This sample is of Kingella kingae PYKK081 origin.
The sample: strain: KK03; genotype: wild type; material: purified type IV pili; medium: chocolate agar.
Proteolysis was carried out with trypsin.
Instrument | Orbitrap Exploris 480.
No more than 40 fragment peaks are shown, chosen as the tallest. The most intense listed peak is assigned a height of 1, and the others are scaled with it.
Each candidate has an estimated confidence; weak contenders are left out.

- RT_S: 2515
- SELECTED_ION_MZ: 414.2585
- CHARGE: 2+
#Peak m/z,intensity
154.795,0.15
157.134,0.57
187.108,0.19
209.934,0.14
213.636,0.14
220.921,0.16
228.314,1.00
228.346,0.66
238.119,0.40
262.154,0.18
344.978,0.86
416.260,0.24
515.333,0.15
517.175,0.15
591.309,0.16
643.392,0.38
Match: AIQVLQR [very strong, 98%]
Modifications: none | Formula: C36H66N12O10 | Monoisotopic mass: 826.5025 Da | Intensity explained: 24% | Cleavages seen: 3 of 6 | From protein: Chaperone protein ClpB (clpB, A0AAX2J6K0) | Residues: 190-196
Peak assignments: y3 416.26 | y4 515.33 | y5 643.39 | a2 157.13